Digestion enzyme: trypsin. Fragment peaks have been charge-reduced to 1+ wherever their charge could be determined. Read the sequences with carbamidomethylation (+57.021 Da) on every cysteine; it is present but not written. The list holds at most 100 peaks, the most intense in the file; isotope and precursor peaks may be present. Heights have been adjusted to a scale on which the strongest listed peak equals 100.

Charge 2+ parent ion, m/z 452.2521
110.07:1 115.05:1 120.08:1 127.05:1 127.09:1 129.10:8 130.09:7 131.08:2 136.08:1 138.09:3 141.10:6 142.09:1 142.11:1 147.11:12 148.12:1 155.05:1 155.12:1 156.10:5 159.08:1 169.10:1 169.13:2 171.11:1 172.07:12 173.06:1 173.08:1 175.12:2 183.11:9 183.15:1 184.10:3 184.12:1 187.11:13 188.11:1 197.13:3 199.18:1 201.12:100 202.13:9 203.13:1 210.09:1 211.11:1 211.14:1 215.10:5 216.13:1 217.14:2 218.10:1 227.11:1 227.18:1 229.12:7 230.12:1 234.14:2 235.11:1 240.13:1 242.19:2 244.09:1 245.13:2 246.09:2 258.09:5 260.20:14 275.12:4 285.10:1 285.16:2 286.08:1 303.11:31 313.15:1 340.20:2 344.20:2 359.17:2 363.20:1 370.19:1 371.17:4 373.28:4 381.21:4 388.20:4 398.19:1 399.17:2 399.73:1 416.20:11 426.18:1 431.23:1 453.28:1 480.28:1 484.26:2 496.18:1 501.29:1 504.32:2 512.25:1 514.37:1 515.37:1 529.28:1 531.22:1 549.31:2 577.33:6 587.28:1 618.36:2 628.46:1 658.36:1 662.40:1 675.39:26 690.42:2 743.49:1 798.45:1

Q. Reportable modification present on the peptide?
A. No, none to report.

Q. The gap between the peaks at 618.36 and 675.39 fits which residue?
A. The peaks are 57.03 apart, matching glycine (G) with residue mass 57.02.

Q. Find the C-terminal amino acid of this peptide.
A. The residue is lysine (K).

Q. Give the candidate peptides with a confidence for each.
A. DLGNMILK [near certain]

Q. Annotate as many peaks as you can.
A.
- 129.10: y1-H2O
- 130.09: y1-NH3
- 147.11: y1
- 148.12: y1 iso1
- 171.11: internal LG
- 172.07: internal GN
- 173.08: internal GN iso1
- 199.18: internal IL-CO
- 201.12: a2
- 202.13: a2 iso1
- 203.13: a2 iso2
- 211.11: b2-H2O
- 217.14: internal MI-CO
- 218.10: internal NM-CO
- 227.18: internal IL
- 229.12: b2
- 230.12: b2 iso1
- 242.19: y2-H2O
- 245.13: internal MI
- 246.09: internal NM
- 260.20: y2
- 285.16: internal LGN
- 303.11: internal GNM
- 359.17: internal NMI
- 373.28: y3
- 416.20: internal LGNM
- 504.32: y4
- 531.22: b5
- 618.36: y5
- 658.36: y6-NH3
- 675.39: y6

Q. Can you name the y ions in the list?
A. y1, y2, y3, y4, y5 and y6.

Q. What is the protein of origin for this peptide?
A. LOW QUALITY PROTEIN: tetratricopeptide repeat protein 1-like (LOC118278564, A0A9R0DHP4, Spodoptera frugiperda), residues 254 to 261.

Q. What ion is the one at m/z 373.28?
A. The signal at m/z 373.28 is annotated y3: the last 3 residues (ILK), charge 1+.

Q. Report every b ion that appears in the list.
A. b2 and b5.